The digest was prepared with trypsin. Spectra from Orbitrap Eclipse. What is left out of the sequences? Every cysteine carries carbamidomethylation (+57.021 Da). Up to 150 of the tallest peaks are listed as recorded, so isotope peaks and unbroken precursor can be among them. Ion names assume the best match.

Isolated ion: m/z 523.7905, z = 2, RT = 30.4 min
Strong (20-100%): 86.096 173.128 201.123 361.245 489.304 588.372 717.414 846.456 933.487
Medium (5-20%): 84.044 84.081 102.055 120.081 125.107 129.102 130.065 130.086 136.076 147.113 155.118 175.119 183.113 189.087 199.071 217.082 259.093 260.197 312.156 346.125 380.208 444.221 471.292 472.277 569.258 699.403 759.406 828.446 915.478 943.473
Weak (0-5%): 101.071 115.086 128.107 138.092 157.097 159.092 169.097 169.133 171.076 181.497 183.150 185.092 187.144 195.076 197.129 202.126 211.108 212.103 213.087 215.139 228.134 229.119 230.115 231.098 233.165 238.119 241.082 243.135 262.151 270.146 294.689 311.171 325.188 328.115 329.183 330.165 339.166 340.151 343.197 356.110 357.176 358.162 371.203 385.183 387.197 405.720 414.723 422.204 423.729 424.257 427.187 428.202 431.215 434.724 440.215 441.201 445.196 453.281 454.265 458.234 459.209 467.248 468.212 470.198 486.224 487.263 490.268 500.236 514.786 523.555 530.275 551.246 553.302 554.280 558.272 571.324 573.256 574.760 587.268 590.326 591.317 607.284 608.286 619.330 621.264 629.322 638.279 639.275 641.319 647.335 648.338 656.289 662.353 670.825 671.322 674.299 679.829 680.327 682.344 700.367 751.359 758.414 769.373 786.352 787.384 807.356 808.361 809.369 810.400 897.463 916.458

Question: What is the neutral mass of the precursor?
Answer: It is 1045.566 Da, since (m/z − 1.00728) × 2 gives that value.

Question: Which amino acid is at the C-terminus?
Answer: Lysine, symbol K.

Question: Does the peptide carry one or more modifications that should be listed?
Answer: Modifications to report: none.

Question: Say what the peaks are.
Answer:
147.11  y1
260.20  y2
361.25  y3
489.30  y4
588.37  y5
294.69  y5^2
717.41  y6
846.46  y7
423.73  y7^2
933.49  y8
467.25  y8^2
201.12  b2
330.17  b3
459.21  b4
558.27  b5
787.38  b7
129.10  y1-18
130.09  y1-17
471.29  y4-18
472.28  y4-17
699.40  y6-18
828.45  y7-18
414.72  y7-18^2
915.48  y8-18
916.46  y8-17
183.11  b2-18
312.16  b3-18
441.20  b4-18
769.37  b7-18
173.13  a2
431.22  a4
514.79  p-18^2
187.14  internal TL-28
189.09  internal SE-28
197.13  internal TL-18
199.07  internal SE-18
211.11  internal EV-18
212.10  internal QT-18
215.14  internal TL
217.08  internal SE
228.13  internal VQ
229.12  internal EV
230.12  internal QT
231.10  internal EE-28
241.08  internal EE-18
259.09  internal EE
311.17  internal VQT-18
325.19  internal QTL-18
328.12  internal SEE-18
329.18  internal VQT
339.17  internal EVQ-18
340.15  internal EEV-18
343.20  internal QTL
346.13  internal SEE
357.18  internal EVQ
358.16  internal EEV
445.20  internal SEEV
84.04  immonium E-18
84.08  immonium K-17
86.10  immonium L/I
101.07  immonium Q
102.06  immonium E
202.13  b2 isotope

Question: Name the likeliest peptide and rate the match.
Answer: LSEEVQTLK
Estimated probability: 99%

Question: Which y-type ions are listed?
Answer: y1, y2, y3, y4, y5, y6, y7 and y8.

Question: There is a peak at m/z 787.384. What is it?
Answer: m/z 787.384 is assigned as b7, that is, the first 7 residues (LSEEVQT), charge 1+.

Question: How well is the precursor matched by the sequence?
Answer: Using the theoretical m/z of 523.7900, one obtains an error of +0.9 ppm.